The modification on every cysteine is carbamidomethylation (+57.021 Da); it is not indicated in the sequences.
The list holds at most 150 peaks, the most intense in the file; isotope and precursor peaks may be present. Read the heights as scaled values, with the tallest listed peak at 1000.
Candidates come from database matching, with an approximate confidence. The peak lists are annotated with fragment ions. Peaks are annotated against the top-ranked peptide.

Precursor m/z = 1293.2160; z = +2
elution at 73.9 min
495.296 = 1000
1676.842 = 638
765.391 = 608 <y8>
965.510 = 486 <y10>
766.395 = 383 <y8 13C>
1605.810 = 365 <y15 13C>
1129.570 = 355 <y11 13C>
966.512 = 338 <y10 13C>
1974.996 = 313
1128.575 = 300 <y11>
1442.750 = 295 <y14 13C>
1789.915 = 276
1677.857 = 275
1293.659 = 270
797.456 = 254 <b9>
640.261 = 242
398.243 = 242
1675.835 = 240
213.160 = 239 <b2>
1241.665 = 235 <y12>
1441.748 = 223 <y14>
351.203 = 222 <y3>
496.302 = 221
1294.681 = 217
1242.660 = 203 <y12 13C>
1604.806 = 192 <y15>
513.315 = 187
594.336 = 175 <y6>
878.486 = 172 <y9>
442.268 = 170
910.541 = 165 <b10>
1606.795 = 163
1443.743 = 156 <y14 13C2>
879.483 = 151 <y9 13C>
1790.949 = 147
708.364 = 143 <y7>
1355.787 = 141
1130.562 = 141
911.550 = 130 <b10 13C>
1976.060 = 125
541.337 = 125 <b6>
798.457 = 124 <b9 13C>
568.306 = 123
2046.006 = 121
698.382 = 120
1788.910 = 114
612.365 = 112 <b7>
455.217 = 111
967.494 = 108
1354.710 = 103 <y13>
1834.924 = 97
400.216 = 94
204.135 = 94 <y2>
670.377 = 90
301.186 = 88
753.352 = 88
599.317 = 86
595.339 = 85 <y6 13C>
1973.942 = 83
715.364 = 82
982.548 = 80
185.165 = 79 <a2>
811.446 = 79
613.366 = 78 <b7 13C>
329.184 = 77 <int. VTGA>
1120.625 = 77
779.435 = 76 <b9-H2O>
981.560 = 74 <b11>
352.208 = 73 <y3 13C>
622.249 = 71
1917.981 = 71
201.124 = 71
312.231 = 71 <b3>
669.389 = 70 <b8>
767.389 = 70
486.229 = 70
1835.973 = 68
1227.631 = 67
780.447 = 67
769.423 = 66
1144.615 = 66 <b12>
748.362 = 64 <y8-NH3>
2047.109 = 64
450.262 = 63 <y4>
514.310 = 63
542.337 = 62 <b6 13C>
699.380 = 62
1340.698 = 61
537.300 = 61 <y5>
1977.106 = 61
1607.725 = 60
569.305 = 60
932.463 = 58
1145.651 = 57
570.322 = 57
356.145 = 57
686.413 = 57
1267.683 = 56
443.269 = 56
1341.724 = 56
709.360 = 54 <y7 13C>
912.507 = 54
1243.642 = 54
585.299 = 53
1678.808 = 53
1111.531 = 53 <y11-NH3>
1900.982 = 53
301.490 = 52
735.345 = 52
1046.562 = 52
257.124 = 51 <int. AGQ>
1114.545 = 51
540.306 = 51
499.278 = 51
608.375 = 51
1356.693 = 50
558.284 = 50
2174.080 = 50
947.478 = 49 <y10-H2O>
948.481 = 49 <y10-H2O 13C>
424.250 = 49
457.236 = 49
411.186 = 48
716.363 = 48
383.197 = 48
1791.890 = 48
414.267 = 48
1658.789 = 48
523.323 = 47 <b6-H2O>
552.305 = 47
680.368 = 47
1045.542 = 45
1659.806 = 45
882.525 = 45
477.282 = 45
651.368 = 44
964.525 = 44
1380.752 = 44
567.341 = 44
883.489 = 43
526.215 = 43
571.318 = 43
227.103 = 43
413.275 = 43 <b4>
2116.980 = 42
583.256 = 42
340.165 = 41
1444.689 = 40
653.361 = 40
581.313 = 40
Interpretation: VLVTGAAGQIAYSLLYSIGNGSVFGK, probability 0.99
Molecular formula: C119H189N29O35; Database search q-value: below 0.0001; Protein: Malate dehydrogenase, cytoplasmic (MDH1, P40925); Organism: Homo sapiens; Residues whose order the peaks leave open: V1-L2, G5-A6, G25-K26

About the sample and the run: This one is from Homo sapiens. Experimental condition: material: kidney biopsy, formalin-fixed paraffin-embedded; clinical group: focal segmental glomerulosclerosis (children). The proteins had been digested by trypsin. For these measurements the instrument was Q Exactive HF and fragmentation was done by HCD.